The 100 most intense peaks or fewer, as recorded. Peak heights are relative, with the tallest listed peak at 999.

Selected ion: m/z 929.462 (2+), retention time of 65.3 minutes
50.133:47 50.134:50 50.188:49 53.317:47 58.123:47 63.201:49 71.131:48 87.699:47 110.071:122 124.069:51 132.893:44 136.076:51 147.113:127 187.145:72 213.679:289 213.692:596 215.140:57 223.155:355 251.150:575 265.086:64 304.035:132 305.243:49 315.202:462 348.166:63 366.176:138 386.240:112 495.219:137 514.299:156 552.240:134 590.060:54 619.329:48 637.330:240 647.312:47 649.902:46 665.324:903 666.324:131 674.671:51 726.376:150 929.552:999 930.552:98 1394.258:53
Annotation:
y1 +K	147.113
y3 +PA	315.202
y4 +A	386.240
y5 +Q	514.299
y7 +PD	726.376
b2 +HI	251.150
b3 +D	366.176
b4 +E	495.219
b5 +G	552.240
b6 +I	665.324
b3-H2O	348.166
b6-H2O	647.312
a2	223.155
a6	637.330
Imm-H	110.071
b6 isotope	666.324
Best candidate: HIDEGIPC(+57.02)PLPDQAPAK (99%)
Elemental formula: C81H128N22O26S | Calculated mass: 1856.9091 Da | Matched intensity: 55% | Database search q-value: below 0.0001 | Source protein: glutamine--fructose-6-phosphate transaminase (isomerizing) (CNAG_01164, J9VNJ0) | Location: 66-82 | Protein's organism: Cryptococcus neoformans | Observed mass: 1856.909 Da | Order taken from the database: H1-I2, P7-L10, P11-D12, P15-A16

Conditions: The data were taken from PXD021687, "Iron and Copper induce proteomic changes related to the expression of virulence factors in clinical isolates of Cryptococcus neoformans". Organism: Cryptococcus neoformans VNI. Recorded for this sample: strain: clinical isolate 2807 (VNI); material: cytoplasmic protein extract of yeast cells; medium: minimal medium. Digestion enzyme: trypsin. The peptides were measured on Q Exactive HF.